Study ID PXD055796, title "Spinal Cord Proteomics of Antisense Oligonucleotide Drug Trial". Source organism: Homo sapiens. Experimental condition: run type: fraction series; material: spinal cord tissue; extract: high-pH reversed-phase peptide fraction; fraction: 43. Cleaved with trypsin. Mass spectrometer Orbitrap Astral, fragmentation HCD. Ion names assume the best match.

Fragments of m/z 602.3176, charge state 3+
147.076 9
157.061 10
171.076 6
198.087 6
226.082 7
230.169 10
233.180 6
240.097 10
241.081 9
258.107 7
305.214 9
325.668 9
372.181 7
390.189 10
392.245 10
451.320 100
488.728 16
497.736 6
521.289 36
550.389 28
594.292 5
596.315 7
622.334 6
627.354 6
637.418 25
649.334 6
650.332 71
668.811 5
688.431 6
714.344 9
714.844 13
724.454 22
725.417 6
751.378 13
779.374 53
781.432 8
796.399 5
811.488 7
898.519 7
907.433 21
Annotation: 240.097 [int(EQ-H2O)] | 258.107 [int(EQ)] | 305.214 [whole tag] | 392.245 [b1] | 451.320 [y1] | 521.289 [b2] | 550.389 [y2] | 596.315 [parent-H2O³⁺] | 622.334 [a3] | 637.418 [y3] | 650.332 [b3] | 724.454 [y4] | 751.378 [a4] | 779.374 [b4] | 811.488 [y5] | 898.519 [y6] | 907.433 [b5]
Candidate: [TMTpro]-SEEEQSSSSVK[TMTpro]
Probability: 0.99
Other possibilities: none close
Mods: a TMTpro tag on the N-terminus and a TMTpro tag on K11; Elemental formula: C62[13C]14H127N15[15N]4O30; Mass error: -2.1 ppm; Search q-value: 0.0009; Organism: Homo sapiens; Precursor neutral mass: 1803.931 Da; Residues the ladder does not order: none